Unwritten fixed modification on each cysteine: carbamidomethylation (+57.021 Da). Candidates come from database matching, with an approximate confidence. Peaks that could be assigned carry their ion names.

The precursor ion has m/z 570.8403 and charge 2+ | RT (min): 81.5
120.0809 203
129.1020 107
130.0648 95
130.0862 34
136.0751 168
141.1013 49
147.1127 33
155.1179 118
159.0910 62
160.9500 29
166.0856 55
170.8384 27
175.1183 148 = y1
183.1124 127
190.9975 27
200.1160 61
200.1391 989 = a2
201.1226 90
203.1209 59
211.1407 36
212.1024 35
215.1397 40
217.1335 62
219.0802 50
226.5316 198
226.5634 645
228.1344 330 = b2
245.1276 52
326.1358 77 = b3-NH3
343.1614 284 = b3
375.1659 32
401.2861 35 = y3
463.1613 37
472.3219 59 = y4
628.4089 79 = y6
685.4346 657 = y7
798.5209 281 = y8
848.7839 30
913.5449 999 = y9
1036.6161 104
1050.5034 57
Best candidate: NIDIGGVALLR (0.99)
Calculated monoisotopic mass: 1139.6663 Da
Error: -0.2 ppm

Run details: The sample analysed here came from Fervidobacterium changbaicum. For digestion, trypsin was used. Instrument: Orbitrap Exploris 480.